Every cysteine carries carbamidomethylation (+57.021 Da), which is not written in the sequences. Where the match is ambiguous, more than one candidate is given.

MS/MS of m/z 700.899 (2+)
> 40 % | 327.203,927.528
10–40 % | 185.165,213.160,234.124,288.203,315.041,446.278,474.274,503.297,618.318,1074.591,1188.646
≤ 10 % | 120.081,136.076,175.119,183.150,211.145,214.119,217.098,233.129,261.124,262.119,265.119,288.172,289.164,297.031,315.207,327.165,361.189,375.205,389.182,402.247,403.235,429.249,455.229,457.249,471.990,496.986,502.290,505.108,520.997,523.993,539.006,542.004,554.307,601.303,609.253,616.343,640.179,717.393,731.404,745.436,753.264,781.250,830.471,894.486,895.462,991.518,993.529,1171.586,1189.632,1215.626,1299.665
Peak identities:
- 175.119: y1
- 288.203: y2
- 403.235: y3
- 502.290: y4
- 616.343: y5
- 717.393: y6
- 830.471: y7
- 927.528: y8
- 1074.591: y9
- 1188.646: y10
- 213.160: b2
- 327.203: b3
- 474.274: b4
- 457.249: b4-NH3
- 554.307: b5-NH3
- 185.165: a2
- 446.278: a4
- 183.150: internal PI-CO
- 211.145: internal PI
- 214.119: internal VN
- 234.124: internal NF-CO
- 262.119: internal NF
- 361.189: internal VNF
- 120.081: imm. F
Ranking:
* IVNFPITNVDLR (confidence 0.99)
Calculated monoisotopic mass: 1399.7823 Da
Backbone bonds with an ion: 10 of 11
Protein: Ubiquitin carboxyl-terminal hydrolase 39 (USP39, Q53GS9)
Residues: 470-481
Organism: Homo sapiens
Precursor neutral mass: 1399.783 Da

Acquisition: Species sampled: Homo sapiens. Tandem mass spectra were obtained by HCD.